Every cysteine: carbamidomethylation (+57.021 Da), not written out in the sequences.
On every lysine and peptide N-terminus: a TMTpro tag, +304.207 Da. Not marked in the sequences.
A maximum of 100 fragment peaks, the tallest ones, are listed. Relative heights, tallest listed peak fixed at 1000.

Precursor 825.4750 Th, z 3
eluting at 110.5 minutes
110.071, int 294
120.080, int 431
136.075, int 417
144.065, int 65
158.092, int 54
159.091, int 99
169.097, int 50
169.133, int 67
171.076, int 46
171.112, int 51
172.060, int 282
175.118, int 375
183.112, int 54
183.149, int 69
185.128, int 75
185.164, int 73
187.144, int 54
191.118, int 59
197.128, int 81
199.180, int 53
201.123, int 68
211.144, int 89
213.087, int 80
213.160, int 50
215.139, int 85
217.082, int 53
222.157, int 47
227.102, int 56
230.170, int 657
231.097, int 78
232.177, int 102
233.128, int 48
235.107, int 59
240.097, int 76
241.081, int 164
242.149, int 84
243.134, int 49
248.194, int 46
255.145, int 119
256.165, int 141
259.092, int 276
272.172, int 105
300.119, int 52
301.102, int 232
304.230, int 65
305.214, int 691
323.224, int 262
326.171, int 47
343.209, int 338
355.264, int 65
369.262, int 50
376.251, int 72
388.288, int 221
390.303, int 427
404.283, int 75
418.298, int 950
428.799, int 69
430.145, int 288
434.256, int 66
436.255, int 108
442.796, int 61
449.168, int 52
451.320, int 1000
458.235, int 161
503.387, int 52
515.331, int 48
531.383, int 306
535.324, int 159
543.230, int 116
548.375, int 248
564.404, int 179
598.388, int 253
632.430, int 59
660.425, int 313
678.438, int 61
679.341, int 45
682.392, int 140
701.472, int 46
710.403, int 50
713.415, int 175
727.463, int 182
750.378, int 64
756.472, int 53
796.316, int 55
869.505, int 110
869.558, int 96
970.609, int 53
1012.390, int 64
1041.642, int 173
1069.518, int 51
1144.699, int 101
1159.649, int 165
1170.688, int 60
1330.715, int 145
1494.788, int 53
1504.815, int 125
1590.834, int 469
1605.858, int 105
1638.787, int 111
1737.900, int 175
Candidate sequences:
1) KFPYCEATLLQQLVR: secure
Mods: only the fixed ones | Molecular formula: C101[13C]14H186N24[15N]4O29S | Calculated monoisotopic mass: 2473.4012 Da | Precursor mass error: +0.8 ppm | Matched intensity: 24% | Bonds covered: 10 of 14 | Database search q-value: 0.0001 | Protein match: Ankyrin repeat and MYND domain-containing protein 2 (Ankmy2, Q3TPE9) | Location: 273-287 | Species: Mus musculus | Observed mass: 2473.403 Da
Explained peaks:
y1: 175.12
y4: 515.33
y6: 756.47
y7: 869.56
y8: 970.61
y9: 1041.64
y10: 1170.69
y11: 1330.72
y13: 1590.83
y14: 1737.90
b1^2: 369.26
b2^2: 442.80
b4: 1144.70
b7: 1504.82
b8: 1605.86
y1-17: 158.09
immonium F: 120.08
immonium Y: 136.08
cleaved tag: 305.21

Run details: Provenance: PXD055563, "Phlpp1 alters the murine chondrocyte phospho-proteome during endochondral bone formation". The sample was prepared from Mus musculus. Sample conditions: material: chondrocytes; extract: total protein (unenriched); fraction: 08. The digesting enzyme was trypsin. These spectra were measured on Orbitrap Fusion Lumos.